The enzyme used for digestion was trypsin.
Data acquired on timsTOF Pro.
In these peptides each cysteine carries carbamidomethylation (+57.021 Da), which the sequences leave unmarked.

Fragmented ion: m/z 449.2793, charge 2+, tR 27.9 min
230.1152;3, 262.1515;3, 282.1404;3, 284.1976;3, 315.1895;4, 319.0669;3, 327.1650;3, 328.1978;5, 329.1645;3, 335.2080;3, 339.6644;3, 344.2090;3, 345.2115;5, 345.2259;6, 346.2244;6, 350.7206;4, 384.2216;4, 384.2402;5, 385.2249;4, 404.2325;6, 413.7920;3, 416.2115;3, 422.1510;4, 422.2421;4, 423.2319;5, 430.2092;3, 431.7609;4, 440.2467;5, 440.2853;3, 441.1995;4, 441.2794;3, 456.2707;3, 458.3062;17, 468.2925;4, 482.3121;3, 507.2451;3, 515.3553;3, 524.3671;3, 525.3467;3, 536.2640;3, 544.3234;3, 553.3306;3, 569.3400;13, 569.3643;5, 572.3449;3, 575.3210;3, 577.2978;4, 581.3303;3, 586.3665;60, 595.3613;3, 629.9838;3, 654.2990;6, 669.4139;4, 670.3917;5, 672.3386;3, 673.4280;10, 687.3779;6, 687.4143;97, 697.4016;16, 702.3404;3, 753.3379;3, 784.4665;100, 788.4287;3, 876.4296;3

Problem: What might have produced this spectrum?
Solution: LPTQIGLR
Confidence in the match: 99%
Other candidates: none

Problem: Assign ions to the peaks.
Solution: {"284.1976": "a3", "327.1650": "PTQ internal", "328.1978": "y3-NH3", "335.2080": "y6-H2O++", "344.2090": "y6++", "345.2259": "y3", "384.2216": "y7-NH3++", "422.2421": "b4-H2O", "440.2467": "b4", "441.2794": "y4-NH3", "458.3062": "y4", "553.3306": "b5", "569.3400": "y5-NH3", "586.3665": "y5", "669.4139": "y6-H2O", "670.3917": "y6-NH3", "687.4143": "y6", "784.4665": "y7"}

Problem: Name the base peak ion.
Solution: Peak at m/z 784.4665, assigned y7: the last 7 residues (PTQIGLR), charge 1+.